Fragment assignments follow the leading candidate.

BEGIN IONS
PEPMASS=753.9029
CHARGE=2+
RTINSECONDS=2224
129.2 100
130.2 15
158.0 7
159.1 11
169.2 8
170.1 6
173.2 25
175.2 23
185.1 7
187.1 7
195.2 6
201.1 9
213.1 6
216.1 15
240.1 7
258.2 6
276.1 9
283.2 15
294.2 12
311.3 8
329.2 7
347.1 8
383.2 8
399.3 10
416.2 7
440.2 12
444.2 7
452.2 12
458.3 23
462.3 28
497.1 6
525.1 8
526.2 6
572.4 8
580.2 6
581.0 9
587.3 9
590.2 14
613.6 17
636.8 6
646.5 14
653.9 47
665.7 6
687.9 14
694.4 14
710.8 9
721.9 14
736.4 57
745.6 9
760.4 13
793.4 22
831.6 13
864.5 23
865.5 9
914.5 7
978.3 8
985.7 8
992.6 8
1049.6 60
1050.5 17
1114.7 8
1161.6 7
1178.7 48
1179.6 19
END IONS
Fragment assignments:
  294.2 y2
  462.3 y4
  760.4 y7
  831.6 y8
  416.2 y8++
  1049.6 y10
  1178.7 y11
  646.5 y12++
  216.1 b3
  329.2 b4
  458.3 b5
  129.2 y1-H2O
  276.1 y2-H2O
  347.1 y3-H2O
  444.2 y4-H2O
  572.4 y5-H2O
  1161.6 y11-NH3
  581.0 y11-H2O++
  687.9 y13-H2O++
  311.3 b4-H2O
  440.2 b5-H2O
  1114.7 a12
  1050.5 y10 iso1
  1179.6 y11 iso1
Best hit: GGTIEAM[Oxidation]AGIKPAFK
How sure: very high, 99%
Formula: C67H111N17O20S
Calculated mass: 1505.7912 Da
Precursor error: +0.0 ppm
Protein: Acyl-CoA dehydrogenase (MSMEG_5199, A0R2Q7)
Observed mass: 1505.791 Da

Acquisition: The sample under study is from Mycolicibacterium smegmatis. Sample conditions: material: whole cells; medium: Middlebrook 7H9; time: mid-exponential phase (OD600 0.8); genotype: nagA deletion mutant. Proteolysis was carried out with trypsin. Instrument of acquisition: Orbitrap Fusion. Low-resolution MS/MS; allow 0.5 m/z on fragment masses.